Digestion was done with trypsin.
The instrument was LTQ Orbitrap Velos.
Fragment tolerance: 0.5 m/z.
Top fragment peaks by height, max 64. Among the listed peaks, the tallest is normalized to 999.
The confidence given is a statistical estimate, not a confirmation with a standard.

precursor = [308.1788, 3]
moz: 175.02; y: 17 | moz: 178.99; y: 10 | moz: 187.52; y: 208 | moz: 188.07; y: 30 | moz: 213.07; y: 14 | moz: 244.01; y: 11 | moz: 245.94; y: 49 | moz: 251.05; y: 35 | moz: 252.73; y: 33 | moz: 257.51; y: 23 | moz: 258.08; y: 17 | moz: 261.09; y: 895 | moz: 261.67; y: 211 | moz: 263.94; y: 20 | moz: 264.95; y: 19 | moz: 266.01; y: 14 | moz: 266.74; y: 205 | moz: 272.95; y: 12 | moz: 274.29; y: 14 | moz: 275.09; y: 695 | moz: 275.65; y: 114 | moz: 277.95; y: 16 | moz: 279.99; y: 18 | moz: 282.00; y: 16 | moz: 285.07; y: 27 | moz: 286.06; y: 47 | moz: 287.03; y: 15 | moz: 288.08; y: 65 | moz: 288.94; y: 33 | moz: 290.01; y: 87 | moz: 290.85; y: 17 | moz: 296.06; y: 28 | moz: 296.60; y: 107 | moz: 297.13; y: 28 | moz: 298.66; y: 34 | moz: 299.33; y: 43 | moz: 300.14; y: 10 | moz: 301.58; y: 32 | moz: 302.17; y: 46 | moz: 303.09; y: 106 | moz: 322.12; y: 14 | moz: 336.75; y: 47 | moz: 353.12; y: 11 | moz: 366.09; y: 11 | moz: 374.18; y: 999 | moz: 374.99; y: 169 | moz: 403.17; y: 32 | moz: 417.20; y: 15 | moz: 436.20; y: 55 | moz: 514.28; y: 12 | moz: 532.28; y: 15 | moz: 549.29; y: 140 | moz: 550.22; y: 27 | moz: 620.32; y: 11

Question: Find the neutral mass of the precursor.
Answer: Result 921.515 Da; calc: (m/z − 1.00728) × 3.

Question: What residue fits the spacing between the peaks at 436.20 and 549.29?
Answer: Peak-to-peak difference 113.09; matches leucine or isoleucine (L/I), residue mass 113.08.

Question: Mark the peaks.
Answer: 303.09 [y2], 374.18 [y3], 187.52 [y3(2+)], 336.75 [y6(2+)], 251.05 [b2], 436.20 [b4], 549.29 [b5], 275.09 [b5(2+)], 374.99 [y3+i], 550.22 [b5+i]

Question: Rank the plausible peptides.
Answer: LHQGIAQR
Confidence in the match: 99%

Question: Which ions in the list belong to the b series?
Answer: b2, b4 and b5.